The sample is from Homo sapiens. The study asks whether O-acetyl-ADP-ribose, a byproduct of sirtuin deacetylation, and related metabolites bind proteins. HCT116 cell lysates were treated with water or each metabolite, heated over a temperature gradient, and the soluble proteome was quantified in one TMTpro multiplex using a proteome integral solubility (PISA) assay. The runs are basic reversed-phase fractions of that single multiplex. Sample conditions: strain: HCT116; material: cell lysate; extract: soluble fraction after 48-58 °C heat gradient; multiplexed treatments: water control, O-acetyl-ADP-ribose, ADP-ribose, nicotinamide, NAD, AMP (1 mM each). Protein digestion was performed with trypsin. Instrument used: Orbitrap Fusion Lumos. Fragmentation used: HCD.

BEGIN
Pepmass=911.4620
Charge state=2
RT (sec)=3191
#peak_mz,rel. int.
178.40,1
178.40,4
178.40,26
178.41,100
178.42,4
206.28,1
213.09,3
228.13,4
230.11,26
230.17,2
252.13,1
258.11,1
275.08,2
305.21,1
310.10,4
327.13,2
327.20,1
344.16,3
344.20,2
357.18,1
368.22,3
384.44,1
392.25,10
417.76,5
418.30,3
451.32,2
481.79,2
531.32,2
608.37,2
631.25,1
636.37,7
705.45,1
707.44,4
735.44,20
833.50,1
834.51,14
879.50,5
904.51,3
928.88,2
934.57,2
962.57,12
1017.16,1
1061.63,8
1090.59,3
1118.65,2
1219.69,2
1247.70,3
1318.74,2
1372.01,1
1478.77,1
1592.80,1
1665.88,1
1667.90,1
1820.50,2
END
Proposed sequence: [TMTpro]-SPFVVQVGEAC[Carbamidomethyl]NPN (very strong)
Bond coverage: 11 of 13 | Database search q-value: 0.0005 | Taxon: Homo sapiens | Measured neutral mass: 1820.909 Da | Cleavage: one end was not made by the enzyme | Order taken from the database: P2-F3, P13-N14
Fragment annotation:
213.09 → y2-NH3
230.11 → y2
258.11 → internal GEA
305.21 → cleaved tag
327.13 → y3-NH3
327.20 → internal VVQ
344.16 → y3
344.20 → internal PFV
357.18 → internal VGEA
392.25 → b1
608.37 → a3
636.37 → b3
707.44 → a4
735.44 → b4
834.51 → b5
934.57 → a6
962.57 → b6
1061.63 → b7
1118.65 → b8
1247.70 → b9
1318.74 → b10
1478.77 → b11
1592.80 → b12